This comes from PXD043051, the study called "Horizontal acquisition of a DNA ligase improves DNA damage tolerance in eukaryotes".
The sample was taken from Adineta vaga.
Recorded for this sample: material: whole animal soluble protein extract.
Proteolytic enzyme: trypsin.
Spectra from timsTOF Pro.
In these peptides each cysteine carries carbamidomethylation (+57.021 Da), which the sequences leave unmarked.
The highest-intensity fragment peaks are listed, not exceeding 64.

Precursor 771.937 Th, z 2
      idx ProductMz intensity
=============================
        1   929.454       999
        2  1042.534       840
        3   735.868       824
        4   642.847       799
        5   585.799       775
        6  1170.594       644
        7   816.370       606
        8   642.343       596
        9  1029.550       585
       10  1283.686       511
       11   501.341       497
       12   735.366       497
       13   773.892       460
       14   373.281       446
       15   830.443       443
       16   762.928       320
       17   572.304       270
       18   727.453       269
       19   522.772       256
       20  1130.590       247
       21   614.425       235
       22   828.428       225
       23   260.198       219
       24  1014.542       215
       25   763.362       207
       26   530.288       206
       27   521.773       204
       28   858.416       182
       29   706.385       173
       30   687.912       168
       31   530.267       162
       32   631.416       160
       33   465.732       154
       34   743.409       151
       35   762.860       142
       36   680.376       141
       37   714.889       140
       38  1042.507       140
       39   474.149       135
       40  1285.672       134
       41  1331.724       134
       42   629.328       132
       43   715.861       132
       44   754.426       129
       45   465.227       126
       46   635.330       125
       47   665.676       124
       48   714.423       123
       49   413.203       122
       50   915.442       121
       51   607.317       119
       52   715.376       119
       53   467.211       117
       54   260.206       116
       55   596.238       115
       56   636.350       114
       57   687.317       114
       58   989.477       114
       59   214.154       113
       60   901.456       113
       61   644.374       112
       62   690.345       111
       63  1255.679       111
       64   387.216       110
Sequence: ALACRDEILQLIK
P(correct): 99%
Also possible: nothing close
Modifications: only the fixed ones
Chemical formula: C67H119N19O20S
Calculated monoisotopic mass: 1541.8599 Da
Share of listed intensity explained: 50%
Backbone bonds with an ion: 7 of 12
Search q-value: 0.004
Residues the ladder does not order: A1-R5, I12-K13
Fragment ions: {"929.45": "b8", "1042.53": "b9", "642.85": "b11 2+ 13C", "585.80": "b10 2+", "1170.59": "b10", "816.37": "b7", "642.34": "b11 2+", "1283.69": "b11", "501.34": "y4", "373.28": "y3", "762.93": "p-H2O 2+", "572.30": "b5", "614.43": "y5", "260.20": "y2", "1014.54": "a9", "521.77": "b9 2+", "465.23": "b8 2+", "687.32": "b6", "901.46": "a8", "1255.68": "a11"}